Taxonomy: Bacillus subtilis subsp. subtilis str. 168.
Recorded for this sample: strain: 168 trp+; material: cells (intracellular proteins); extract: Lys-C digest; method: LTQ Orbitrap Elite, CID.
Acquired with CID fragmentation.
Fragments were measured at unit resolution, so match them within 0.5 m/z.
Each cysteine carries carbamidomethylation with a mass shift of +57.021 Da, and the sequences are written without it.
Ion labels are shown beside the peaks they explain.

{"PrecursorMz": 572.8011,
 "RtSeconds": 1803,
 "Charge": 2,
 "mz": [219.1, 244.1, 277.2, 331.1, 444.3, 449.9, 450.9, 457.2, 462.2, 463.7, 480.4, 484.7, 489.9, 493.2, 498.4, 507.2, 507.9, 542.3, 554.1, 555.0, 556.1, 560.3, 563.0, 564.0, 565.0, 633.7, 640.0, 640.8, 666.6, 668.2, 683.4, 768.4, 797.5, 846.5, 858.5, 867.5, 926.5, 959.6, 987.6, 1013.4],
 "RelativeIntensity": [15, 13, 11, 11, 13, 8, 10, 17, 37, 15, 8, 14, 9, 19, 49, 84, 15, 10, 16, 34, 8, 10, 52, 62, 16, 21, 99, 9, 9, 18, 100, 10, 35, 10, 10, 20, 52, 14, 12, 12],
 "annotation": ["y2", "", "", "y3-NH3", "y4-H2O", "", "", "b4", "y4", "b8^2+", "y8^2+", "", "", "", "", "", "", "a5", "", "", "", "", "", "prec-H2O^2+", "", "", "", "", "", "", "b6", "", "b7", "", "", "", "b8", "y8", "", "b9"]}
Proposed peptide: NADRIINESL 0.99
Theoretical neutral mass: 1143.5884 Da
Precursor error: -0.7 ppm
Matched intensity: 41%
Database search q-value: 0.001
From protein: Septum site-determining protein DivIVA (divIVA, P71021)
Location: 99-108
Taxon: Bacillus subtilis
Observed mass: 1143.588 Da
Cleavage: one end was not made by the enzyme
Residues the ladder does not order: N1-A2, D3-R4